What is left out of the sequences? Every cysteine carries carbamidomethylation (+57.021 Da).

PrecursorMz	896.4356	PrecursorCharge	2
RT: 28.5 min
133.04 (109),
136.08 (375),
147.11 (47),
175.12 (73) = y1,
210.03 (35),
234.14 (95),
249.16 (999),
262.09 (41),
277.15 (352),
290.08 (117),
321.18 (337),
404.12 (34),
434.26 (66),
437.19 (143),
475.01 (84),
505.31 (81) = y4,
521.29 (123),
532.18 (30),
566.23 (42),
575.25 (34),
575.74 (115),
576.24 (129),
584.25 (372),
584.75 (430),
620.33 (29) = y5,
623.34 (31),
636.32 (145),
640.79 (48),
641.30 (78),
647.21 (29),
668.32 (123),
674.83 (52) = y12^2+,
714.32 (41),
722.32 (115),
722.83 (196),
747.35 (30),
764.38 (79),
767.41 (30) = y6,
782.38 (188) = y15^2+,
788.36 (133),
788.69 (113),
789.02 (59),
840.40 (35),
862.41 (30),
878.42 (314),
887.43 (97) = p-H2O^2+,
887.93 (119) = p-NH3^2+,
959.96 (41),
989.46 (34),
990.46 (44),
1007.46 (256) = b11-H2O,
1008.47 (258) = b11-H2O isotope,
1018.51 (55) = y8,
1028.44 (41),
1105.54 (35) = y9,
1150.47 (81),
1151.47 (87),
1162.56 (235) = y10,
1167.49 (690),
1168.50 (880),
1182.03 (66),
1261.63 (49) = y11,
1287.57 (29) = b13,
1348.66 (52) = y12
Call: LDGSASVGSHNFDTTKR
Estimated confidence: very likely
Elemental formula: C74H118N24O28 | Precursor error: +1.1 ppm | Backbone bonds with an ion: 10 of 16 | Source protein: Collagen alpha-1(VI) chain (COL6A1, P12109) | Residues: 834-850 | Protein's organism: Homo sapiens | Specificity: one end was not made by the enzyme

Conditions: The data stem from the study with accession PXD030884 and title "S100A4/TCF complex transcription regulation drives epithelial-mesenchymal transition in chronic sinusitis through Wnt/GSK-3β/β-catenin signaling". Organism: Homo sapiens. Experimental condition: material: nasal mucosa tissue; clinical group: chronic rhinosinusitis. Cleaved with trypsin. Note that the data were acquired on Q Exactive HF with HCD fragmentation.